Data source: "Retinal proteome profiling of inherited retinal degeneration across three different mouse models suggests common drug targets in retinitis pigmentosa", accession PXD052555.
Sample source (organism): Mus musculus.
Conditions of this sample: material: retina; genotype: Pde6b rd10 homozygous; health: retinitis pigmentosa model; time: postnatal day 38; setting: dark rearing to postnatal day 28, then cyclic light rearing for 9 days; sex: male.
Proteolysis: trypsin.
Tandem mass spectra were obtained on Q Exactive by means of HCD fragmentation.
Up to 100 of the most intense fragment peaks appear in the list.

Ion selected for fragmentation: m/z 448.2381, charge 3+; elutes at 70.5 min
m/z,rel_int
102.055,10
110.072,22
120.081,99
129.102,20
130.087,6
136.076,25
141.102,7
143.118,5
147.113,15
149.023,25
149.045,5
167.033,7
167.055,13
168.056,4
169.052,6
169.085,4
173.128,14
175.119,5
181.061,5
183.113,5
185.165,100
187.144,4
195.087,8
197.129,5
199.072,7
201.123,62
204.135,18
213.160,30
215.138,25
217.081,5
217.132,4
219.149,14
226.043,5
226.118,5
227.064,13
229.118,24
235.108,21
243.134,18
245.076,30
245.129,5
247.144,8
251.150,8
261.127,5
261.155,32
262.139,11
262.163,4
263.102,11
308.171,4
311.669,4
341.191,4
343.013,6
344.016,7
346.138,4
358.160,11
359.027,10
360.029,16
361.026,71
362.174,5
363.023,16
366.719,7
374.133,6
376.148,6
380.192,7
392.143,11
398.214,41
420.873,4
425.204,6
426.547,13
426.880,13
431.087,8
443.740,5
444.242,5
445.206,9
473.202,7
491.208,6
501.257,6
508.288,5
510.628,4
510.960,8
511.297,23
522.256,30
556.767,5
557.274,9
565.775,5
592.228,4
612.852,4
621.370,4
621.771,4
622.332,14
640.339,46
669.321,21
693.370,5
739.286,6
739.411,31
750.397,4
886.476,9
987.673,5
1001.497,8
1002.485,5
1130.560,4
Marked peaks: E immonium at 102.055, H immonium at 110.072, F immonium at 120.081, y1-H2O+ at 129.102, y1-NH3+ at 130.087, y1+ at 147.113, a2+ at 185.165, y2+ at 204.135, b2+ at 213.160, y5-H2O++ at 311.669, internal-LED at 358.160, internal-EDF-H2O at 374.133, internal-EDF at 392.143, y3+ at 398.214, y7++ at 443.740, y7++ isotope at 444.242, y8++ at 501.257, y4+ at 511.297, y9-H2O++ at 556.767, y9-NH3++ at 557.274, y9++ at 565.775, y5-H2O+ at 622.332, y5+ at 640.339, y6+ at 739.411, y7+ at 886.476, y8+ at 1001.497, y9+ at 1130.560
Best candidate: VLEDFVEIH[Carbamidomethyl]GK
Conf.: 70%
Close rivals: none of these, 30%
Measured neutral mass: 1341.692 Da